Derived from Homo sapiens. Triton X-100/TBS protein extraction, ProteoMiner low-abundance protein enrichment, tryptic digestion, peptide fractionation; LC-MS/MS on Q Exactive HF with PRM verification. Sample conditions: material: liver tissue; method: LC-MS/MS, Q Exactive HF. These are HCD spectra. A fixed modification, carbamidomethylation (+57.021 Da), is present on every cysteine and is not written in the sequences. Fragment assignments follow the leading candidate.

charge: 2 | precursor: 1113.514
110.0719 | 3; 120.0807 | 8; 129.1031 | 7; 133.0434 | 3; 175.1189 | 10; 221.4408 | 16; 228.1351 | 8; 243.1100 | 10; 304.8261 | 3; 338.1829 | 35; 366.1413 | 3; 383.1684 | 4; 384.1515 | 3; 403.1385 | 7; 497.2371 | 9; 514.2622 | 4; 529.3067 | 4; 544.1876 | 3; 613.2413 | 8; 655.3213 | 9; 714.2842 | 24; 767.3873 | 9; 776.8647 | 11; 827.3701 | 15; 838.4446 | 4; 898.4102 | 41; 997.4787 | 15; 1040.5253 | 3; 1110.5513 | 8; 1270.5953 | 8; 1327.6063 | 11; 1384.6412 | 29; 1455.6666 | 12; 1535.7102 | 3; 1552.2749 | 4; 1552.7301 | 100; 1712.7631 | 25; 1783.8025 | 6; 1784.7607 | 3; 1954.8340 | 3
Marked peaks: [(133.0434, "imm. C(cam)"), (175.1189, "y1"), (228.1351, "internal-IN"), (243.1100, "internal-NGA"), (338.1829, "y2"), (403.1385, "internal-NGAC"), (497.2371, "b6-NH3"), (514.2622, "b6"), (613.2413, "y4"), (714.2842, "y5"), (776.8647, "y14^2"), (827.3701, "y6"), (898.4102, "y7"), (997.4787, "y8"), (1110.5513, "y9"), (1270.5953, "y10"), (1327.6063, "y11"), (1384.6412, "y12"), (1455.6666, "y13"), (1535.7102, "y14-NH3"), (1552.7301, "y14"), (1712.7631, "y15"), (1783.8025, "y16"), (1954.8340, "y18")]
Candidate: SAINGACPAGGCLVALTCDYR
Confidence: 99%
Next best: nothing close
Organism: Homo sapiens | Residues the ladder does not order: S1-I3, N4-G5, C18-D19